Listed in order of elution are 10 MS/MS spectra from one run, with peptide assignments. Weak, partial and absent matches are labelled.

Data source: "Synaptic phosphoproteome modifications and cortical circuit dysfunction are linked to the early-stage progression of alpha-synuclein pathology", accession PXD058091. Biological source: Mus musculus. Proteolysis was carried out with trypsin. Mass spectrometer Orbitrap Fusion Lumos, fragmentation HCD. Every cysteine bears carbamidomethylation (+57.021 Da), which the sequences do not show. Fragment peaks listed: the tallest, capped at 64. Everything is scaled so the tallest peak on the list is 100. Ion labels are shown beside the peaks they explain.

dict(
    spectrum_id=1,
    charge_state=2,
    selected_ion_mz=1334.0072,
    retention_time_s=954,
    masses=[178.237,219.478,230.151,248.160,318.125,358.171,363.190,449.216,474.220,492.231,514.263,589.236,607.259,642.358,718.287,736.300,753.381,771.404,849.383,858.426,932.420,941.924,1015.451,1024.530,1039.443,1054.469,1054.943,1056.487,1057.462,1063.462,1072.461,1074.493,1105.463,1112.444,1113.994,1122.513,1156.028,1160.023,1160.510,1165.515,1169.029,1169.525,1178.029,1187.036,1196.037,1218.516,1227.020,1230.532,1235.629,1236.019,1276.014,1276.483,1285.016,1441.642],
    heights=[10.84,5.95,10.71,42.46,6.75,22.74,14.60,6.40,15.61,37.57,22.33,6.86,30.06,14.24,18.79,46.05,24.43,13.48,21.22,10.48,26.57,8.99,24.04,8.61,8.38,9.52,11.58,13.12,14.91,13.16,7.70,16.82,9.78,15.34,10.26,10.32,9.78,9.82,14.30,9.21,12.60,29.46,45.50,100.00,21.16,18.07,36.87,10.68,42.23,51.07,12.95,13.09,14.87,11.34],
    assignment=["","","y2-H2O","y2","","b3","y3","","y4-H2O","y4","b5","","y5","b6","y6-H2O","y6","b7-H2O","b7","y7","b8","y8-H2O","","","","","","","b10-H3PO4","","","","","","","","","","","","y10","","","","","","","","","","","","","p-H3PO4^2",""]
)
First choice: KNDGVKESS(ph)ES(ph)T(ph)NTTIEDEDTK - outside chance / KNDGVKESSES(ph)T(ph)NTT(ph)IEDEDTK - outside chance / KNDGVKESS(ph)ES(ph)TNTT(ph)IEDEDTK - outside chance / KNDGVKESSES(ph)TNT(ph)T(ph)IEDEDTK - outside chance
The site of the modification is ambiguous.

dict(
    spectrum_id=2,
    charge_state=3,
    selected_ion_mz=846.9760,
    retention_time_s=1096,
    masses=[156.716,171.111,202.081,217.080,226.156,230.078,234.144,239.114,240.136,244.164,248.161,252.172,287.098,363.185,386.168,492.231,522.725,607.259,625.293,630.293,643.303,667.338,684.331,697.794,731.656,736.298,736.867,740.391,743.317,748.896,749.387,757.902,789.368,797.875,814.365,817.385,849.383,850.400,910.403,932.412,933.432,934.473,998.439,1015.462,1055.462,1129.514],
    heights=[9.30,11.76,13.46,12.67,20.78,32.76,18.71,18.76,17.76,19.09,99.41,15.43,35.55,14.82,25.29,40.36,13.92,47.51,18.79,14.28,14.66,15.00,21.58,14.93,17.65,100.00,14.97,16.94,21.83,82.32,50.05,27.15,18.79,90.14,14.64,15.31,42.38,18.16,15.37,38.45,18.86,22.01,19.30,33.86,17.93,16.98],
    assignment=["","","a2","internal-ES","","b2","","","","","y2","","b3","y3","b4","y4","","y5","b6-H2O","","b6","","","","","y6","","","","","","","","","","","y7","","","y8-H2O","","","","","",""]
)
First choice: NDGVKESS(ph)ES(ph)TNT(ph)TIEDEDTK - outside chance / NDGVKESS(ph)ES(ph)TNTT(ph)IEDEDTK - outside chance / NDGVKES(ph)SES(ph)TNT(ph)TIEDEDTK - outside chance / NDGVKES(ph)SES(ph)TNTT(ph)IEDEDTK - outside chance
The site of the modification is ambiguous.

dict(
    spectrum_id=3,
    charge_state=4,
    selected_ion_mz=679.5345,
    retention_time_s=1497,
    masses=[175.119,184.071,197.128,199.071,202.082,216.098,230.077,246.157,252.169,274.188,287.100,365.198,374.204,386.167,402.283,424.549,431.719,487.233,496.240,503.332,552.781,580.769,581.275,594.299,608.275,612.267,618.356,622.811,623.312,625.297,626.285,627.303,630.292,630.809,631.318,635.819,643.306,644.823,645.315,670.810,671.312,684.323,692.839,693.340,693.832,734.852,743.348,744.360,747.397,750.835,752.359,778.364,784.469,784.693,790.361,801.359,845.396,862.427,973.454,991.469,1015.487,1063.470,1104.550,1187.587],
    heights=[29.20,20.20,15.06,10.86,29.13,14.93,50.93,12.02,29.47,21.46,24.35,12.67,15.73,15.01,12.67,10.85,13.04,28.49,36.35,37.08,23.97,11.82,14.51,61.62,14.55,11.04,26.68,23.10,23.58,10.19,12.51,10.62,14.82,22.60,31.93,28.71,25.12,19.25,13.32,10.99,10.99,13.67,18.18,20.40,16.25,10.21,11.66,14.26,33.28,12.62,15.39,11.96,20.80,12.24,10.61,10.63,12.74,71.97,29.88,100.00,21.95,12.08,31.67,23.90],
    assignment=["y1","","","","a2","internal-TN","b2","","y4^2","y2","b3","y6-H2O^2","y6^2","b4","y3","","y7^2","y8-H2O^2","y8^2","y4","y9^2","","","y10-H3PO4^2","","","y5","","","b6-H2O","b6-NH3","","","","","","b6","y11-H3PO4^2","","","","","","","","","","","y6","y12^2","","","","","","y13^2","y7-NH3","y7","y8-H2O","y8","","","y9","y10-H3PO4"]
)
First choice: NDGVKESS(ph)ESTNTT(ph)IEDEDTKVR isolated at M+1 - outside chance / NDGVKES(ph)SESTNTT(ph)IEDEDTKVR isolated at M+1 - outside chance / NDGVKESSES(ph)TNTT(ph)IEDEDTKVR isolated at M+1 - outside chance / NDGVKESS(ph)ESTNT(ph)TIEDEDTKVR isolated at M+1 - outside chance
The site of the modification is ambiguous.
Protein's organism: Mus musculus

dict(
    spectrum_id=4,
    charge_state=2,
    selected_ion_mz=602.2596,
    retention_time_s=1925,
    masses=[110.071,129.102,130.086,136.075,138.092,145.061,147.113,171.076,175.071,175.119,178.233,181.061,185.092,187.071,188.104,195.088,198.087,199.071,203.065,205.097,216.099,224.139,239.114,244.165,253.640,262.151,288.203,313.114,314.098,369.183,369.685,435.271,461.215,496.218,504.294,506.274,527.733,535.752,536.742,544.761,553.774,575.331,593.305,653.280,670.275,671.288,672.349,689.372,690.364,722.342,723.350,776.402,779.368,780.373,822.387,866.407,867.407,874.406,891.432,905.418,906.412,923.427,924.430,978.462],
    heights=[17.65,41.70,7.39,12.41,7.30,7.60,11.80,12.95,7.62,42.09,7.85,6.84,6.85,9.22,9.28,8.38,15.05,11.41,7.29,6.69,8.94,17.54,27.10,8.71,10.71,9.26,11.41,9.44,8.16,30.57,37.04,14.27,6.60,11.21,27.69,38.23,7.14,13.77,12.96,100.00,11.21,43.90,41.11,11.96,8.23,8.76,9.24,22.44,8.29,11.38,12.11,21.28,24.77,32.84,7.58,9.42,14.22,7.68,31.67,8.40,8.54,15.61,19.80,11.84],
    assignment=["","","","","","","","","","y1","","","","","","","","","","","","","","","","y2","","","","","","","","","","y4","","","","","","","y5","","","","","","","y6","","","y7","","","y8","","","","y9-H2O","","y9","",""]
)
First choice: S(ph)IGSGESPFSR - secure
Modified residues: phosphorylation on S1
Matched intensity: 19%
Protein's organism: Mus musculus
Specificity: one end was not made by the enzyme
Order not shown by the fragments: S1-I2, P8-F9

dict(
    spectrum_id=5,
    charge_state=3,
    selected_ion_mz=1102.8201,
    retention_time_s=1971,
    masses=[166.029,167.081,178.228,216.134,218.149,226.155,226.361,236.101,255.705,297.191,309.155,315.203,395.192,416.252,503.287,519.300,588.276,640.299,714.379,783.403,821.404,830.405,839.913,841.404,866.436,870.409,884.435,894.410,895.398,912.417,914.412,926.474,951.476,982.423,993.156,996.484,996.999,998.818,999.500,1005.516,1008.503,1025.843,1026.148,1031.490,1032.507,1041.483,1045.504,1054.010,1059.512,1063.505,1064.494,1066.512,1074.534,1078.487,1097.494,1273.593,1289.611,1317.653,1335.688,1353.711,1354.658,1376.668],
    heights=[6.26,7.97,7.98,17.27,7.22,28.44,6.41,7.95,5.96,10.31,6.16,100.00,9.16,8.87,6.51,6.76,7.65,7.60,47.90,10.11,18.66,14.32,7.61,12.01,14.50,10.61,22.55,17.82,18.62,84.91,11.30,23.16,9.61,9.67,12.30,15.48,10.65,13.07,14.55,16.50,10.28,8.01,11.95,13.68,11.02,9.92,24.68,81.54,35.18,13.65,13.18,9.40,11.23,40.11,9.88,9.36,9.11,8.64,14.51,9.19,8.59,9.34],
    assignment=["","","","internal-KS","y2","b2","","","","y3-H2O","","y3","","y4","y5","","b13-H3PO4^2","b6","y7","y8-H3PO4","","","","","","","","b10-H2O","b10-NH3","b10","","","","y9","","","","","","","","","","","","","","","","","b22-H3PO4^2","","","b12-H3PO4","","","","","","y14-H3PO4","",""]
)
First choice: KPGNNEGSGAPS(ph)PLS(ph)KSSPATTVTS(ph)PNSTPAK - favoured / KPGNNEGSGAPS(ph)PLSKSS(ph)PATTVT(ph)SPNSTPAK - outside chance
The site of the modification is ambiguous.

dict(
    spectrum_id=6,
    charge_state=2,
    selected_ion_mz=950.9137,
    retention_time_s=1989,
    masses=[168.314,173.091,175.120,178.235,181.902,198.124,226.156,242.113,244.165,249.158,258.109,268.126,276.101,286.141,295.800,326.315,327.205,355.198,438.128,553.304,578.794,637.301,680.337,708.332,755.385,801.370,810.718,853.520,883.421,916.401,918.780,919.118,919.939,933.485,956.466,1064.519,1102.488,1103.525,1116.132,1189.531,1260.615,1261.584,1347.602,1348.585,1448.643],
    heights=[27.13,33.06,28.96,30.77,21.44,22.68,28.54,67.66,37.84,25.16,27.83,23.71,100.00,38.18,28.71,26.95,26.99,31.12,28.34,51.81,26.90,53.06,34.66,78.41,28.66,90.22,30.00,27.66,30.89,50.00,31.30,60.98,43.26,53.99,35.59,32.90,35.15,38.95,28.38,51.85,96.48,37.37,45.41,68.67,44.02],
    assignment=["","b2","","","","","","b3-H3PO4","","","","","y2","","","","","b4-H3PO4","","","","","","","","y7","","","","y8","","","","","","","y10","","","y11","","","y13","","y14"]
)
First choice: TAS(ph)LTSASSVDGSRPQPC - probable / T(ph)ASLTSASSVDGSRPQPC - outside chance
The site of the modification is ambiguous.
Modified residues: phosphorylation on S3
Matched intensity: 29%
Protein's organism: Mus musculus
Specificity: one end was not made by the enzyme
Order not shown by the fragments: T1-A2, S3-L4, S6-A7, S9-V10, G12-Q16, P17-C18

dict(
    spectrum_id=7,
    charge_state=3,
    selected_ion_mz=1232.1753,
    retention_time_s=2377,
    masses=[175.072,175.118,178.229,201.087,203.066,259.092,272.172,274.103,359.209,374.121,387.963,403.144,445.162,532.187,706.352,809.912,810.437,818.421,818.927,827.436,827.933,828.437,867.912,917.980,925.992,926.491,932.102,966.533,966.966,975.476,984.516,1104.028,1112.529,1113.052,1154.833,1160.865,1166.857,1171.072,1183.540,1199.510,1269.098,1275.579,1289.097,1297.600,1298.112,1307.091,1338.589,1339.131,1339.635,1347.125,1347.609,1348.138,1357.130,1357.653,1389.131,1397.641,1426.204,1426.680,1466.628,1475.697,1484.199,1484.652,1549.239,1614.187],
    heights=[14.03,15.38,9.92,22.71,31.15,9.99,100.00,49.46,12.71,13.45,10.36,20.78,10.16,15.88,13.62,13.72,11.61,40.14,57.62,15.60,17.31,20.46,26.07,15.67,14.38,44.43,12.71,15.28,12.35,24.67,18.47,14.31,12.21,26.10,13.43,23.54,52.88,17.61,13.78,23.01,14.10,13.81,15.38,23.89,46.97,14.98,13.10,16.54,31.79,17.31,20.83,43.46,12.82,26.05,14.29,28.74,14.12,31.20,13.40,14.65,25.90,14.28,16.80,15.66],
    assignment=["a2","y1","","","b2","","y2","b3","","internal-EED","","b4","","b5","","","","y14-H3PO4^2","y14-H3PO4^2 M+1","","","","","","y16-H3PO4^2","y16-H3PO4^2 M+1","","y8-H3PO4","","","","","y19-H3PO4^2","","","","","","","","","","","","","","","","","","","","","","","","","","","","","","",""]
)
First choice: SDAEEDGVT(ph)GSQDEEDSKPKAEEDEILNRS(ph)PR isolated at M+2 - uncertain / SDAEEDGVTGS(ph)QDEEDSKPKAEEDEILNRS(ph)PR isolated at M+2 - uncertain
The site of the modification is ambiguous.
Protein's organism: Mus musculus

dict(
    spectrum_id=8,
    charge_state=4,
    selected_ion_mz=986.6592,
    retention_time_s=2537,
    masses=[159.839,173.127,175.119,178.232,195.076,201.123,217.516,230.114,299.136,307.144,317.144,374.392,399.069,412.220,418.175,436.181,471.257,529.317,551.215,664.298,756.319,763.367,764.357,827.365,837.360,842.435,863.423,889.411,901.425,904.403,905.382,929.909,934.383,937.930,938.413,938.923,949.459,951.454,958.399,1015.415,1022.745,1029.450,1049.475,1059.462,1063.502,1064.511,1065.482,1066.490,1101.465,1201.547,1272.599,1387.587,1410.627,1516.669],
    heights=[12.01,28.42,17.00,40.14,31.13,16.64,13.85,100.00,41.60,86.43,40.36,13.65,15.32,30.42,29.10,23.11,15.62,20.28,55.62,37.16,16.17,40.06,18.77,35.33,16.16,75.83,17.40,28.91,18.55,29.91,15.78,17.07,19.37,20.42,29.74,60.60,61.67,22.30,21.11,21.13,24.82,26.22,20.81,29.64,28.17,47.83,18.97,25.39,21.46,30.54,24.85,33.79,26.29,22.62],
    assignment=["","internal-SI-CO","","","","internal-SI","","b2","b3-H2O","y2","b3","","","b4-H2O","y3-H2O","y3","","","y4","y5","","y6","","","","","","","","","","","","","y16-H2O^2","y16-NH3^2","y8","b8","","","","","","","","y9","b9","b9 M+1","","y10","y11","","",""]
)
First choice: TQSIYDDKNHRES(ph)NS(ph)NQCVYAAHN(deam)SVVIDECK isolated at M+1 - uncertain / TQSIYDDKNHRES(ph)NS(ph)N(deam)QCVYAAHNSVVIDECK isolated at M+1 - outside chance / TQSIYDDKNHRES(ph)N(deam)S(ph)NQCVYAAHNSVVIDECK isolated at M+1 - outside chance / TQSIYDDKN(deam)HRES(ph)NS(ph)NQCVYAAHNSVVIDECK isolated at M+1 - outside chance

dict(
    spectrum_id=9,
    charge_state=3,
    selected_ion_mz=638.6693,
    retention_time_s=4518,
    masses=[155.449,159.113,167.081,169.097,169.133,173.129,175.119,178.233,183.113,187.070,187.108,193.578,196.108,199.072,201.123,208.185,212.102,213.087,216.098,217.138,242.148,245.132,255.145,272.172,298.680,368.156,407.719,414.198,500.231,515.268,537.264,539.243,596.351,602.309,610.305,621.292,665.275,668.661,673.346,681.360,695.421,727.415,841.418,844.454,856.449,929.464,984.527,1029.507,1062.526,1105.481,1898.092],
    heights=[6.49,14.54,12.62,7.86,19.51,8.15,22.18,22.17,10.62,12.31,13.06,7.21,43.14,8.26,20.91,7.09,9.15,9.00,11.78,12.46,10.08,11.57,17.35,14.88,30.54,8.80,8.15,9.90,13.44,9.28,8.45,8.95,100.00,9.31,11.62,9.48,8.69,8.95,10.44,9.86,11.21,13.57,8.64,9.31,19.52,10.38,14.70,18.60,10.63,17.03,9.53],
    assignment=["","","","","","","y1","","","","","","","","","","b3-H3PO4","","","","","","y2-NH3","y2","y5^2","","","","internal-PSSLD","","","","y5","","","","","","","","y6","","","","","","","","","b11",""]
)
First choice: AAS(ph)PAKPSSLDLVPNLPR isolated at M+1 - uncertain / AASPAKPSS(ph)LDLVPNLPR isolated at M+1 - outside chance / AASPAKPS(ph)SLDLVPNLPR isolated at M+1 - outside chance
The site of the modification is ambiguous.
Protein's organism: Mus musculus

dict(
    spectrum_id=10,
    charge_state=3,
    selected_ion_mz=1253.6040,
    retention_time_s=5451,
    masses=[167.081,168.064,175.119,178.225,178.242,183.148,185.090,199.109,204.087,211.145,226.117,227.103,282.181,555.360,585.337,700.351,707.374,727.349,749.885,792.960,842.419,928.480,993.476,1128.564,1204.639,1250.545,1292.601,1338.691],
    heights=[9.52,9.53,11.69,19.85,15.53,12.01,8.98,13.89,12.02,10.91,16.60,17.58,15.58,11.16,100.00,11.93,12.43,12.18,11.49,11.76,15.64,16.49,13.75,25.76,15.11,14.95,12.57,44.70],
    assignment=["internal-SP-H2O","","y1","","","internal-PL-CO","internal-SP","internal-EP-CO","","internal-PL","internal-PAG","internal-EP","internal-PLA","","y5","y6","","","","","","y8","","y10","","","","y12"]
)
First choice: AEPT(ph)PLASSAPPAGSLYSSPVNSSAPLAEDIDPELAR isolated at M+1 - outside chance / AEPTPLASSAPPAGSLYSS(ph)PVNSSAPLAEDIDPELAR isolated at M+1 - outside chance / AEPTPLASS(ph)APPAGSLYSSPVNSSAPLAEDIDPELAR isolated at M+1 - outside chance / AEPTPLAS(ph)SAPPAGSLYSSPVNSSAPLAEDIDPELAR isolated at M+1 - outside chance
The site of the modification is ambiguous.